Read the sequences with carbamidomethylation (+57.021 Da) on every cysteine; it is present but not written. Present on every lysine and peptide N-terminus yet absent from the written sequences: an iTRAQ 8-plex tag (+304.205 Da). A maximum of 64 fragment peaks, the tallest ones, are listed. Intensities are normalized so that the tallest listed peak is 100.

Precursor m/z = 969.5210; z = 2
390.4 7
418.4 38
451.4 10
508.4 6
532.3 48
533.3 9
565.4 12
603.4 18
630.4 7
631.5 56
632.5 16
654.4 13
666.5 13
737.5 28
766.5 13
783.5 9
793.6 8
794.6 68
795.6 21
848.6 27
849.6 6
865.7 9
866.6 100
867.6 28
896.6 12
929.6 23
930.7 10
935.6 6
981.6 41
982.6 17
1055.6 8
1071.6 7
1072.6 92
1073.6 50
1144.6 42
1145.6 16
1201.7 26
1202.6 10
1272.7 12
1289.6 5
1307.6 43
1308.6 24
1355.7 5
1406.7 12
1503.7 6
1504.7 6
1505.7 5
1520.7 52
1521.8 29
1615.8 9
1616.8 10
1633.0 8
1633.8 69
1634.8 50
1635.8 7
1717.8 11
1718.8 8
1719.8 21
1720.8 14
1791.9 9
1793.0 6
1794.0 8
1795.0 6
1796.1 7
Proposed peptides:
- INVYYN[Deamidated]EATGGK - almost certain, 99%
Modified residues: deamidation on N6 | Formula: C73[13C]14H136N20[15N]2O27 | Calculated monoisotopic mass: 1937.0356 Da | Precursor error: -4.2 ppm | Bond coverage: 11 of 11 | Observed mass: 1937.027 Da | Order not fixed by the main ion series: none
Ions assigned:
- 451.4: y1
- 508.4: y2
- 565.4: y3
- 666.5: y4
- 737.5: y5
- 866.6: y6
- 981.6: y7
- 1144.6: y8
- 1307.6: y9
- 654.4: y9^2
- 1406.7: y10
- 1520.7: y11
- 418.4: b1
- 532.3: b2
- 631.5: b3
- 794.6: b4
- 1072.6: b6
- 1201.7: b7
- 1272.7: b8
- 848.6: y6-H2O
- 1289.6: y9-H2O
- 1503.7: y11-NH3
- 1055.6: b6-NH3
- 1355.7: b9-H2O
- 390.4: a1
- 603.4: a3
- 766.5: a4
- 929.6: a5
- 533.3: b2 iso1
- 632.5: b3 iso1
- 795.6: b4 iso1
- 849.6: y6-H2O iso1
- 867.6: y6 iso1
- 982.6: y7 iso1
- 1073.6: b6 iso1
- 1145.6: y8 iso1
- 1202.6: b7 iso1
- 1308.6: y9 iso1
- 1504.7: y11-NH3 iso1
- 1521.8: y11 iso1

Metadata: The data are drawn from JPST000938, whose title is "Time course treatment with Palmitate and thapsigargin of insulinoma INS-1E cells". Sample source (organism): Rattus rattus. Sample conditions: material: INS-1E insulinoma cells; strain: INS-1E. The proteins had been digested by trypsin. Data were collected with CID fragmentation on LTQ Orbitrap Velos. Fragment masses are of low resolution, good to about 0.5 m/z.